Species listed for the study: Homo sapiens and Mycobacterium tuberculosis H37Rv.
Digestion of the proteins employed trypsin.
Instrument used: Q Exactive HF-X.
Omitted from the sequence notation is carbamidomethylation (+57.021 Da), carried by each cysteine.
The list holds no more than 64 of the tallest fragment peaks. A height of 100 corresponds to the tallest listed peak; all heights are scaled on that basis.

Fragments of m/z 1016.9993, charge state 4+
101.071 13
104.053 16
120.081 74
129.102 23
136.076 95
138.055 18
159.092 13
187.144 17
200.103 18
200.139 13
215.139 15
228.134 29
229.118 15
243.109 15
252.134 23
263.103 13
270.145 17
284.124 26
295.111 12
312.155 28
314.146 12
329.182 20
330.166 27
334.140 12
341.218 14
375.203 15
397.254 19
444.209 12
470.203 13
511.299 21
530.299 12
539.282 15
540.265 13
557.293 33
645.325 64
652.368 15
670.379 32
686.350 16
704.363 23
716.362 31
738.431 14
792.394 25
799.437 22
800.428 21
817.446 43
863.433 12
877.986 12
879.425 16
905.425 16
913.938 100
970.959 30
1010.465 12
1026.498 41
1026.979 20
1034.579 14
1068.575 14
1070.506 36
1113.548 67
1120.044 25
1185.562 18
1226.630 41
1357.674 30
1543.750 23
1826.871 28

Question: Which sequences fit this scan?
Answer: IDTINLFPATLFDAYMVAQNPGEWMLSCQNLNHLK (0.99)

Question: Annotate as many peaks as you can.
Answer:
913.938,y15^2
136.076,immonium Y
120.081,immonium F
1113.548,y9
645.325,internal PATLFD
817.446,b7
1226.630,y10
1070.506,y18^2
557.293,b5
670.379,b6
970.959,y16^2
1357.674,y11
228.134,internal IN
312.155,b3-18
330.166,b3
284.124,internal PGE
1120.044,y19^2
1543.750,y12
252.134,internal PAT-18
129.102,y1-18
799.437,b7-18
511.299,y4
329.182,internal TIN
397.254,y3
200.103,internal AQ
1185.562,y20^2
187.144,internal TI-28
270.145,internal PAT
905.425,y15-17^2
104.053,immonium M
652.368,b6-18
375.203,internal NLF
243.109,internal QN
539.282,b5-18
229.118,b2
215.139,internal TI
738.431,y6
341.218,internal INL
1068.575,b10-18
200.139,internal IN-28
470.203,internal PGEW
263.103,internal FD
540.265,b5-17
159.092,immonium W
101.071,immonium Q
530.299,internal PATLF
314.146,internal AQN
295.111,internal YM
334.140,internal FDA
444.209,internal DTIN